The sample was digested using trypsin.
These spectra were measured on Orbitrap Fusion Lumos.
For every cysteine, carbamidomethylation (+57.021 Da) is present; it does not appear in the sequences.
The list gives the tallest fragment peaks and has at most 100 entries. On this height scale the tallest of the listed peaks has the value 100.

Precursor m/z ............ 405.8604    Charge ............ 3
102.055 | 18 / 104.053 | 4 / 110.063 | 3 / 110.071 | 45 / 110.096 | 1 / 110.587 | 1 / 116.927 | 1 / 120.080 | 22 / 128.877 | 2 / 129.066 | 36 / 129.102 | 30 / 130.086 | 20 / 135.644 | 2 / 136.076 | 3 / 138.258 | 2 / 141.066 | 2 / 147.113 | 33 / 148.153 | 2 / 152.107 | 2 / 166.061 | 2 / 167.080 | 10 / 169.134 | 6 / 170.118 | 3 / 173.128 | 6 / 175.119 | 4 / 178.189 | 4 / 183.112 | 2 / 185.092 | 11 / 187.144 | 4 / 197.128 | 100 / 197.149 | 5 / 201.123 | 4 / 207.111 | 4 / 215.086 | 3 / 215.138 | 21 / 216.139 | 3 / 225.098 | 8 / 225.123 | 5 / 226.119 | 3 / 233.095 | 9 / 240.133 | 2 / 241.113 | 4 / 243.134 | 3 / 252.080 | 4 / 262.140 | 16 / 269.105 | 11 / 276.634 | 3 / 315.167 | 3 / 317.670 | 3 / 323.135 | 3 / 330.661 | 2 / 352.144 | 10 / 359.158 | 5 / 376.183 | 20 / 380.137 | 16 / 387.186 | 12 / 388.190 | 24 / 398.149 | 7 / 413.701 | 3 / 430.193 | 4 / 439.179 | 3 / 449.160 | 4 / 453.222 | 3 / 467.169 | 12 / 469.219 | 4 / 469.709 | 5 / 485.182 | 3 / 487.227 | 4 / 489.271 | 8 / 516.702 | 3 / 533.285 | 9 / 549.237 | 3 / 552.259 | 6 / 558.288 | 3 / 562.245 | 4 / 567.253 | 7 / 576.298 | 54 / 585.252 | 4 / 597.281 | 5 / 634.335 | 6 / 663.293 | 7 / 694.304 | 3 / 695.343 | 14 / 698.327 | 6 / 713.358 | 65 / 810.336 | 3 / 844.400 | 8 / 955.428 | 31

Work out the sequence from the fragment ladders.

Neutral mass 1214.559 Da (precursor m/z 405.8604, 3+).

Stepping through the y ions from the C-terminus, beginning from water plus a proton (19.018):
y1 147.113: +128.095 = K
y2 262.140: +115.027 = D
y3 376.183: +114.043 = N
y4 489.271: +113.088 = L/I
y5 576.298: +87.027 = S
y6 713.358: +137.060 = H
y7 844.400: +131.042 = M
Remainder from the last y ion to MH+: 371.17 = residues left unassigned

What the steps support is <371.17>MHSLNDK; they leave the rest open. L = Leu or Ile.

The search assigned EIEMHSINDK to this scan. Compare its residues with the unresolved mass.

371.17 = EIE (calculated 371.169)
Calculated mass 1214.560 Da; observed 1214.559 Da.

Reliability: 99%
Peak labels: a1+ (102.055), M immonium (104.053), H immonium (110.071), y1-H2O+ (129.102), y1-NH3+ (130.086), y1+ (147.113), SI-CO internal (173.128), SI-H2O internal (183.112), SI internal (201.123), a2+ (215.138), HS internal (225.098), b2-H2O+ (225.123), MH-CO internal (241.113), b2+ (243.134), y2+ (262.140), MH internal (269.105), SIN internal (315.167), y3-NH3+ (359.158), y3+ (376.183), EMH-H2O internal (380.137), EMH internal (398.149), y7-H2O++ (413.701), SIND internal (430.193), EMHS internal (485.182), y8++ (487.227), y4+ (489.271), y5-H2O+ (558.288), y5+ (576.298), y6-H2O+ (695.343), y6+ (713.358), y7+ (844.400), y8-H2O+ (955.428)